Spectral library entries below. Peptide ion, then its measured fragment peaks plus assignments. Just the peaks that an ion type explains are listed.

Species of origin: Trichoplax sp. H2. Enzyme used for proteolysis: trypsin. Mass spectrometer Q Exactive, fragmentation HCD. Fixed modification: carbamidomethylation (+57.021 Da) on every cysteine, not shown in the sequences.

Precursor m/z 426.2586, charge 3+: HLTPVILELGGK
(110.072 1.00) immonium H|(129.102 0.47) y1-18|(147.113 0.32) y1|(251.150 0.48) b2|(261.153 0.57) y3
(352.197 0.59) b3|(374.240 0.36) y4|(485.265 0.37) y5-18|(503.281 0.43) y5|(548.316 0.62) b5
P(correct): 99%

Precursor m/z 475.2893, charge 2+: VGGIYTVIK
(72.081 1.00) immonium V|(74.061 0.05) immonium T|(84.081 0.13) immonium K-17|(86.097 0.74) immonium L/I|(129.102 0.20) a2
(130.087 0.03) y1-17|(136.076 0.10) immonium Y|(147.113 0.07) y1|(157.097 0.09) b2|(173.128 0.03) internal TV-28
(201.122 0.02) internal TV|(214.119 0.03) b3|(260.197 0.03) y2|(460.309 0.02) y4|(623.373 0.02) y5
(850.497 0.02) y8
P(correct): 99%